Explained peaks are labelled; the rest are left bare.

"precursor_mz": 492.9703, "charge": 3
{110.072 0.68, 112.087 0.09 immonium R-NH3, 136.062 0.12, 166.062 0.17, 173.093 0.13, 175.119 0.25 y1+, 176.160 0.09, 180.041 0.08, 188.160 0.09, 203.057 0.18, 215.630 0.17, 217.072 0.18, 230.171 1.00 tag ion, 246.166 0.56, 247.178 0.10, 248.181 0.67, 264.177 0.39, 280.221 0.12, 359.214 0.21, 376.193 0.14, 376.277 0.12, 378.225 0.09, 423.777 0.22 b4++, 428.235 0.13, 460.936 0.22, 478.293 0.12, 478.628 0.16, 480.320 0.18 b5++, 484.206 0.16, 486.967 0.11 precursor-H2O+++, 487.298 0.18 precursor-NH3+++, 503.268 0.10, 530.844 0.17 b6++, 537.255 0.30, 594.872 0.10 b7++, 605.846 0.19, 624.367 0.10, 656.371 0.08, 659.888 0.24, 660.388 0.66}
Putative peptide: [+229.1629]-K[+229.1629]TGTLTQNR (leaning, 75%); alternatively none of these (doubtful, 25%)
Neutral mass: 1475.889 Da

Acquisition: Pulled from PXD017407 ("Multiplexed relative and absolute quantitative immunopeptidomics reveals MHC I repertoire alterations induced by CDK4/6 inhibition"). Organism of origin: Homo sapiens. Sample conditions: strain: SK-MEL-28; material: cultured cells; extract: MHC class I immunoprecipitated peptides. The sample was digested using trypsin. Measured on Q Exactive HF (HCD).